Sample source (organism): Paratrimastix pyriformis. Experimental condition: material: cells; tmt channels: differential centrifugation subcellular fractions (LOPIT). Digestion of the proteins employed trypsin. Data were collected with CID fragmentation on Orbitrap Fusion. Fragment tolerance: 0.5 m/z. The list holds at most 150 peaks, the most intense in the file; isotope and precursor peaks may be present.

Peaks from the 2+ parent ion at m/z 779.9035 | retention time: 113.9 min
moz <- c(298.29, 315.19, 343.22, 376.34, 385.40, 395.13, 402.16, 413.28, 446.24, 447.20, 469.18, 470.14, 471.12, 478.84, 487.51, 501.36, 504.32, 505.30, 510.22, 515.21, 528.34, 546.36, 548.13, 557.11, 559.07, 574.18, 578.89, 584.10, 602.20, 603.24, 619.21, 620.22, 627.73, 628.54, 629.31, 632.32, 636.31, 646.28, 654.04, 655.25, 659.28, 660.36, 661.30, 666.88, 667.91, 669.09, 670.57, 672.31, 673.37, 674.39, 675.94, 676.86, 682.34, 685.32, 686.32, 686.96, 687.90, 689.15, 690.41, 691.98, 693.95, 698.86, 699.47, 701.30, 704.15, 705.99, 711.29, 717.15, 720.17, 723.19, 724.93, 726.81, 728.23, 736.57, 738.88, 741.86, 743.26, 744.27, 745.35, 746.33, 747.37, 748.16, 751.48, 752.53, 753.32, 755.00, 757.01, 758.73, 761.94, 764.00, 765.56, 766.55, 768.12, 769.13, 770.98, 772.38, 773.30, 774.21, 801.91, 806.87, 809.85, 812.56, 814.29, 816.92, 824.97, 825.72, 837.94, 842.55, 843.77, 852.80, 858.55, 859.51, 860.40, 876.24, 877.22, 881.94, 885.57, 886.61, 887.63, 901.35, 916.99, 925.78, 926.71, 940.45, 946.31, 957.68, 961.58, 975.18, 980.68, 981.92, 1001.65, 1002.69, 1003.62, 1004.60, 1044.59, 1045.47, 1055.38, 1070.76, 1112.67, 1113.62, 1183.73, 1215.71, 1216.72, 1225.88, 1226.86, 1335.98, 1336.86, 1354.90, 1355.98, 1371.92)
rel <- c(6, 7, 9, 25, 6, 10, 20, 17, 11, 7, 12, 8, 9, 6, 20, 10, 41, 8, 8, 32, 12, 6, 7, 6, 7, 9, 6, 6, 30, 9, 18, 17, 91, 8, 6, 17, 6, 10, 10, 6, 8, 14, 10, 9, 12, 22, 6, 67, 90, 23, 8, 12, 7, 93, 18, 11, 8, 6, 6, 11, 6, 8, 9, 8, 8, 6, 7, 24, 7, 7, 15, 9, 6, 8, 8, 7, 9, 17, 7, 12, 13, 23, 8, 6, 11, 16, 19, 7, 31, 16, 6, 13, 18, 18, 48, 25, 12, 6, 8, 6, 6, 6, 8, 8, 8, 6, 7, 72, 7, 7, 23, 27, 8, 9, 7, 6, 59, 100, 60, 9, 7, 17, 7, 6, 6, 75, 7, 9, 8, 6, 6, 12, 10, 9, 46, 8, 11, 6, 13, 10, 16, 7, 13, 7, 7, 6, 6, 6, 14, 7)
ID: (+42.01)-M(+15.99)DPLSDPLQQK(+229.16) (confidence 99%)
PTMs: acetylation on the N-terminus, oxidation on M1 and a TMT 6/10/11-plex tag on K11
Mass error: +0.8 ppm
Source protein: Aldehyde dehydrogenase (PAPYR_6856, A0ABQ8UEA7)
Location: 1-11
Taxon: Paratrimastix pyriformis
Peaks accounted for: 376.34 = y1, 402.16 = b3, 504.32 = y2, 505.30 = y2 13C, 515.21 = b4, 602.20 = b5, 603.24 = b5 13C, 627.73 = y9++, 632.32 = y3, 685.32 = y10++, 770.98 = p-H2O++, 814.29 = b7, 842.55 = y5, 957.68 = y6, 1044.59 = y7, 1045.47 = y7 13C, 1055.38 = b9